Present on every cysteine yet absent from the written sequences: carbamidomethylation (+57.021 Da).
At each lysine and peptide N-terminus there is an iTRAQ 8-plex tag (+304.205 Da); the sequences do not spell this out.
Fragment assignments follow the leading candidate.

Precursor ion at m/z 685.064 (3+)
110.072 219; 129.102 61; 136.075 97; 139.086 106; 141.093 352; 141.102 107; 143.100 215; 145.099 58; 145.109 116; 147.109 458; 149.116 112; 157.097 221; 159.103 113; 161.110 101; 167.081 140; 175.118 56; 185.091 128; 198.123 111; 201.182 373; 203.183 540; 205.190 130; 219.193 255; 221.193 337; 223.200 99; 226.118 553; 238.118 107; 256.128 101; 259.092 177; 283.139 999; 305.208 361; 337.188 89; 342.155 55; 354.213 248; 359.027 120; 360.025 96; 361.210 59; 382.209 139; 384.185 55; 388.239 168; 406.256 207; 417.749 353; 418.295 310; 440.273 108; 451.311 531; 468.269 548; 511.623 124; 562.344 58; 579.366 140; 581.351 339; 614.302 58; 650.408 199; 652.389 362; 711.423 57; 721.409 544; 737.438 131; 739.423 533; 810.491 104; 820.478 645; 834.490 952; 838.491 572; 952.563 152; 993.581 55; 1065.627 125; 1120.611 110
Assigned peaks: 451.311: y(1) +K, 579.366: y(2) +Q, 650.408: y(3) +A, 737.438: y(4) +S, 834.490: y(5) +P, 417.749: y(5) 2+, 468.269: b(1) +Y, 581.351: b(2) +I, 652.389: b(3) +A, 739.423: b(4) +S, 838.491: b(5) +V, 1120.611: b(8) +PQG, 562.344: y(2)-NH3, 721.409: b(4)-H2O, 820.478: b(5)-H2O, 440.273: a(1), 711.423: a(4), 810.491: a(5), 129.102: internal GV-CO, 157.097: internal GV, 167.081: internal PS-H2O, 185.091: internal PS, 198.123: internal PQ-CO, 226.118: internal PQ, 238.118: internal PSA-H2O, 256.128: internal PSA, 283.139: internal PQG, 384.185: internal PSAQ, 136.075: immonium Y, 305.208: tag ion
Candidates, best first:
- YIASVPQGVPSAQK (confidence 0.99)
PTMs: only the fixed ones
Chemical formula: C79[13C]14H153N23[15N]2O26
Monoisotopic mass: 2052.1829 Da
Backbone bonds with an ion: 11 of 13
Precursor neutral mass: 2052.170 Da
Stretches of unproven order: P6-G8

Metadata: Peptides were produced with trypsin as the protease. These spectra were measured on Q Exactive.